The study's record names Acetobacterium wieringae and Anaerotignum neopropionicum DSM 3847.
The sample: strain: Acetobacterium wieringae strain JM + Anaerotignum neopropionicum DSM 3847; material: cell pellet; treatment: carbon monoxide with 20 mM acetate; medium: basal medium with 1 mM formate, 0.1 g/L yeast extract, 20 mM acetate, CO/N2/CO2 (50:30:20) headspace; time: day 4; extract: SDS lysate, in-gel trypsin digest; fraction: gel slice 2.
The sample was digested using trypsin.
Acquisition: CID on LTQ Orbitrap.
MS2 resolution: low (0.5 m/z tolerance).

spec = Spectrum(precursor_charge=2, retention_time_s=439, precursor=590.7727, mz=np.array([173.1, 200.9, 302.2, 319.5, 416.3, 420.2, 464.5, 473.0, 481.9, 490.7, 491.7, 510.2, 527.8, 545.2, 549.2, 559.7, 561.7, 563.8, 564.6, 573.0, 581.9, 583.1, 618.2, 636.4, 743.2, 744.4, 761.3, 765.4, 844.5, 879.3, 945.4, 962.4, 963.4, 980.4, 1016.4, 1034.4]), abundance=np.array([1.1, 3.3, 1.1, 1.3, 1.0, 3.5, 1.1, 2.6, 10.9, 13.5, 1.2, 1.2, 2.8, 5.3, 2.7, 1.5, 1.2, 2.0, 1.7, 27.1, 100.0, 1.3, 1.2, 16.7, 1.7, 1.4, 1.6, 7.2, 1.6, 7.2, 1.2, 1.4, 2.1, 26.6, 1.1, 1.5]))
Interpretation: AETNESETTAK
Match confidence: firm
Modifications: none; Elemental formula: C46H77N13O23; Matched intensity: 76%
Interpreted peaks: p-H2O^2 581.9; y9 980.4; y6 636.4; y9^2 490.7; y9-H2O^2 481.9; y8 879.3; y7 765.4; b5 545.2; y4 420.2; b2 200.9; y5 549.2; b10 1034.4